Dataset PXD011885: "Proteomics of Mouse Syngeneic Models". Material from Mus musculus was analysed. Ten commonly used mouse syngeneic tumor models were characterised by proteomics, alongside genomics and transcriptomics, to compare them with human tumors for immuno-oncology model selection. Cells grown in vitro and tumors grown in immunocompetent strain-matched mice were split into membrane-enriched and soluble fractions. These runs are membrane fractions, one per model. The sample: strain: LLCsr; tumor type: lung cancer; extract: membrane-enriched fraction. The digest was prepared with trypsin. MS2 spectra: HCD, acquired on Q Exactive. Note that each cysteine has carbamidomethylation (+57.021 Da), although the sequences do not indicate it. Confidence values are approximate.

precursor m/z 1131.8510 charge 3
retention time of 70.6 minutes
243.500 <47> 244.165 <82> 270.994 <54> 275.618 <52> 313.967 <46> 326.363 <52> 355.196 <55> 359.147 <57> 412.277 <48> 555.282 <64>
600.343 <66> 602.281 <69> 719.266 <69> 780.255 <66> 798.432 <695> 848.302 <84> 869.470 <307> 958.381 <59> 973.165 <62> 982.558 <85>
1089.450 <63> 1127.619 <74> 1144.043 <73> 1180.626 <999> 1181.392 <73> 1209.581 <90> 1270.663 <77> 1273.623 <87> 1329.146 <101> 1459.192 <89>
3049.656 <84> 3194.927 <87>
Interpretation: SEMENQEQIEESKEQESSSGGSLAPTVQEPK with an M+1 precursor [weak] or SEMENQEQIEESKEQ(+0.98)ESSSGGSLAPTVQEPK [very weak]
Protein: Protein disulfide-isomerase TMX3 (Tmx3, Q8BXZ1); Residues: 418-448; Observed mass: 3392.531 Da (M+1 peak)
Explained peaks, taking the likeliest candidate:
243.500 <47>(unassigned) 244.165 <82>(y2) 270.994 <54>(unassigned) 275.618 <52>(unassigned) 313.967 <46>(unassigned) 326.363 <52>(unassigned) 355.196 <55>(y3-H2O) 359.147 <57>(unassigned) 412.277 <48>(unassigned) 555.282 <64>(unassigned)
600.343 <66>(unassigned) 602.281 <69>(unassigned) 719.266 <69>(b6) 780.255 <66>(unassigned) 798.432 <695>(y7) 848.302 <84>(b7) 869.470 <307>(y8) 958.381 <59>(unassigned) 973.165 <62>(unassigned) 982.558 <85>(y9)
1089.450 <63>(b9) 1127.619 <74>(unassigned) 1144.043 <73>(y22-NH3(2+)) 1180.626 <999>(unassigned) 1181.392 <73>(unassigned) 1209.581 <90>(unassigned) 1270.663 <77>(y13) 1273.623 <87>(unassigned) 1329.146 <101>(unassigned) 1459.192 <89>(unassigned)
3049.656 <84>(unassigned) 3194.927 <87>(unassigned)